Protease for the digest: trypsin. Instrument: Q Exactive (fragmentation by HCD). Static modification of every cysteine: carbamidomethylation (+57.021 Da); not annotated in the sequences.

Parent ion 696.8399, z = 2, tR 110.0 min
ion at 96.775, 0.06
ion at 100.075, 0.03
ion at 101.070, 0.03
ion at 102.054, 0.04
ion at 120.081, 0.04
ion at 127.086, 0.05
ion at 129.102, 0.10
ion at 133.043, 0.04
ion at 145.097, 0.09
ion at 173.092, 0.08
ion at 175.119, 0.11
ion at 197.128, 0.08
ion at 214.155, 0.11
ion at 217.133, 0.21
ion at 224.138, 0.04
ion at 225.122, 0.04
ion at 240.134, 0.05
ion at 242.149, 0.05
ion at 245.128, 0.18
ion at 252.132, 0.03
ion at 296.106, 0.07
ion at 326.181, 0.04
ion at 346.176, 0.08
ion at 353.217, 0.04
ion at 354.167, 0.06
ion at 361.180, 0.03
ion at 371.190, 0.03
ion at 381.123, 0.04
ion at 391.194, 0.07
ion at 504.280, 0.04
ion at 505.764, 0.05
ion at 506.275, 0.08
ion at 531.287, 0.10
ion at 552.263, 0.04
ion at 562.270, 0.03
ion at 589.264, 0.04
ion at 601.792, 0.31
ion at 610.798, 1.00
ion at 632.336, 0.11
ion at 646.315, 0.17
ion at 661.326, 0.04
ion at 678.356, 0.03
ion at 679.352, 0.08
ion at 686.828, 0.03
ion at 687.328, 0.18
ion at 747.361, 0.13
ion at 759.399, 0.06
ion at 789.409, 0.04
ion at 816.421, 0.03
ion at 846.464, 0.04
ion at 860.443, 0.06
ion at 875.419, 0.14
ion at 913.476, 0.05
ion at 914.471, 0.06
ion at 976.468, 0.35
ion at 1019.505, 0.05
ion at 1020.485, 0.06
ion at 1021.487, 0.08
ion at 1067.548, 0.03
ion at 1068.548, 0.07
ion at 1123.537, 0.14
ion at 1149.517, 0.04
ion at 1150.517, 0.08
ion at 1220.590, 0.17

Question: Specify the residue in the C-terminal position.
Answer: Arginine (R).

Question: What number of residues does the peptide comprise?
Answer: 12 amino acid residues.

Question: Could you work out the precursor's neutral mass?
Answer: Take the m/z, subtract 1.00728, multiply what remains by 2, and you get 1391.665 Da.

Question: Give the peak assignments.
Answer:
y(1) +R: 175.119
y(3) +SE: 391.194
y(4) +L: 504.280
y(5) +Q: 632.336
y(6) +D: 747.361
y(7) +Q: 875.419
y(8) +T: 976.468
y(9) +F: 1123.537
y(9)²⁺: 562.270
y(10) +P: 1220.590
y(10)²⁺: 610.798
y(11)²⁺ +T: 661.326
b(2) +AT: 173.092
b(6): 646.315
y(10)-H2O²⁺: 601.792
b(3)-H2O: 252.132
a(2): 145.097
a(3): 242.149
int PF-CO: 217.133
int PF: 245.128
int TPF: 346.176
int PFTQD: 589.264
Imm-Q: 101.070
Imm-E: 102.054
Imm-F: 120.081

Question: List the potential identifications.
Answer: ATPFTQDQLSER [0.99]

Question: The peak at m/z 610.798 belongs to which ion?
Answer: The peak at m/z 610.798 belongs to y(10)²⁺, i.e. the last 10 residues (PFTQDQLSER), charge 2+.

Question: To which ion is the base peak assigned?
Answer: m/z 610.798 is labelled y(10)²⁺, which refers to the last 10 residues (PFTQDQLSER), charge 2+.

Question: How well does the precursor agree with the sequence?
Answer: -2.1 ppm, based on a calculated m/z of 696.8413.